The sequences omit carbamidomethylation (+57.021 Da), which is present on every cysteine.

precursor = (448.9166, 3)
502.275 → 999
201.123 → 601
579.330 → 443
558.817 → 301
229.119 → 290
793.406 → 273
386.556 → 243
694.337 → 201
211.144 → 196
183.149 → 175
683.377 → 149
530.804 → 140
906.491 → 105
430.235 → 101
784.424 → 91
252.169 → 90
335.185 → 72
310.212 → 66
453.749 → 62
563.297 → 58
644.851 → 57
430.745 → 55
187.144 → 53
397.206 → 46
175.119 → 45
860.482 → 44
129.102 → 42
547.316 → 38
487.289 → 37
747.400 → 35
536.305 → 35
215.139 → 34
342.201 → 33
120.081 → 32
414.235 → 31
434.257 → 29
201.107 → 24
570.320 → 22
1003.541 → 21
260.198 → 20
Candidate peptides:
#1 DIIPLVMEMKR (99%)
Calculated mass: 1343.7305 Da
Error: -1.9 ppm
Explained intensity: 66%
Backbone bonds with an ion: 8 of 10
Measured neutral mass: 1343.728 Da
Residues whose order the peaks leave open: D1-I2, M9-K10
Fragment assignments:
y8^2+: 502.275
a2: 201.123
y9^2+: 558.817
b2: 229.119
y6: 793.406
y5: 694.337
internal-IP: 211.144
internal-IP-28: 183.149
y7: 906.491
y8^3+: 335.185
internal-PLV: 310.212
y7^2+: 453.749
y4: 563.297
y6^2+: 397.206
y1: 175.119
b3: 342.201
y3: 434.257
y8: 1003.541

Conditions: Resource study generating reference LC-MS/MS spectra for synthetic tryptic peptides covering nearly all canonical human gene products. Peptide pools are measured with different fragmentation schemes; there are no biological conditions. Sample details: run type: standard. Fragmentation: HCD. The sample consists of synthetic peptides.